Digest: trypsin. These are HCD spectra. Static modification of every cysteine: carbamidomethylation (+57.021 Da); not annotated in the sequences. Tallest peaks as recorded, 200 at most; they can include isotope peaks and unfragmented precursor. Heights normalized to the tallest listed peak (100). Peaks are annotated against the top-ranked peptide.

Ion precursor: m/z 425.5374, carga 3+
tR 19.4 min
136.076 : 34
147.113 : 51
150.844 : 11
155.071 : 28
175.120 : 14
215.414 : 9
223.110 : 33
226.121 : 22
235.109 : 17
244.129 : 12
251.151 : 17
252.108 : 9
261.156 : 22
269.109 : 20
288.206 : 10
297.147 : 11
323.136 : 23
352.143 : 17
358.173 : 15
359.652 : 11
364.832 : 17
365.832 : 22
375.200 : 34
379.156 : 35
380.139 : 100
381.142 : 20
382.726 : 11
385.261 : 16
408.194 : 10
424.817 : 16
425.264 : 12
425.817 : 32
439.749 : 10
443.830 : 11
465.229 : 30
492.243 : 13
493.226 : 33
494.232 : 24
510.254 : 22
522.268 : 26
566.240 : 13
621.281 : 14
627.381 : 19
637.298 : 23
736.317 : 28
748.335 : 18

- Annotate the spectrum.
  147.113: y1+ | 244.129: y2-NH3+ | 251.151: internal HI | 261.156: y2+ | 269.109: internal MH | 358.173: y3-NH3+ | 375.200: y3+ | 379.156: b3-H2O+ | 380.139: b3-NH3+ | 381.142: b3-NH3+ isotope | 492.243: b4-H2O+ | 493.226: b4-NH3+ | 510.254: b4+ | 522.268: y4+ | 621.281: b5-NH3+ | 637.298: y5+ | 736.317: b6-NH3+ | 748.335: y6-NH3+

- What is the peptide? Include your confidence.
  QMHIQDFNNK [confident, 99%]

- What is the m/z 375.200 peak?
  Ion y3+ is the peak at m/z 375.200: the last 3 residues (NNK), charge 1+.

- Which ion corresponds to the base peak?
  At m/z 380.139: b3-NH3+, corresponding to the first 3 residues (QMH), charge 1+ after loss of ammonia.